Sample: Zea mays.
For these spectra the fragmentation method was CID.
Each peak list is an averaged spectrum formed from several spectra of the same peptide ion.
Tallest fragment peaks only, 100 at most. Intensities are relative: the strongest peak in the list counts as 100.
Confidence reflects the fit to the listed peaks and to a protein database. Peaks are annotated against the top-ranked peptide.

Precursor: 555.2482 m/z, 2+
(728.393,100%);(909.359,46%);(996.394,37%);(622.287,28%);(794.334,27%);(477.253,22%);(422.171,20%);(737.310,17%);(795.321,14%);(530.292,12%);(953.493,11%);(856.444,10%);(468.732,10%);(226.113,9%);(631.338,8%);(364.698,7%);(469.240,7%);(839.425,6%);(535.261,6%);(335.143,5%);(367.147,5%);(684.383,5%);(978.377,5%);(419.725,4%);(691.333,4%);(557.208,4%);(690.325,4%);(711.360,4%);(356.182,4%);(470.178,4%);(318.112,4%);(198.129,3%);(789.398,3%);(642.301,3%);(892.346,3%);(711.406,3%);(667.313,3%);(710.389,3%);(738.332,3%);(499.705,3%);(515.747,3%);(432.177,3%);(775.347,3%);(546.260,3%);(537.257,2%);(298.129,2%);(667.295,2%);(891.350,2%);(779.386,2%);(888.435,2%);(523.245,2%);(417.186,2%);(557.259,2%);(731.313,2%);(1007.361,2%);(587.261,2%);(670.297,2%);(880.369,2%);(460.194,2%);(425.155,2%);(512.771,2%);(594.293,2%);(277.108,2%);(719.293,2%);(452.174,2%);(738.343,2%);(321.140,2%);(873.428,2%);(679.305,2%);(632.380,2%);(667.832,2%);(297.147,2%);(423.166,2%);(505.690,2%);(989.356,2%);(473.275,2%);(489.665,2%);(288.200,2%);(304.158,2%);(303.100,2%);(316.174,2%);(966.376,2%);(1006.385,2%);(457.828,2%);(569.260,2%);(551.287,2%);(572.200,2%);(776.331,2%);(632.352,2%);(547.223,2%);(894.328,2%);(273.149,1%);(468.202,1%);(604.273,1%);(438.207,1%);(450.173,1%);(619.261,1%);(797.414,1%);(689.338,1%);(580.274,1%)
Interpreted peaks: b3-H2O 298.129 | y2-NH3 318.112 | y2 335.143 | y3 422.171 | b5-H2O 470.178 | y4 535.261 | b6-H2O 557.208 | y5-H2O 604.273 | y5 622.287 | b7-H2O 670.297 | y6-H2O 719.293 | y6 737.310 | b8 775.347 | y7-H2O 776.331 | y7 794.334 | y8-H2O 891.350 | y8-NH3 892.346 | y8 909.359 | y9-H2O 978.377 | y9 996.394
Candidate sequences:
#1 LSDGDSLSC(+57.02)R [99%]
Calculated mass: 1108.4819 Da; Intensity explained: 37%; Backbone bonds with an ion: 8 of 9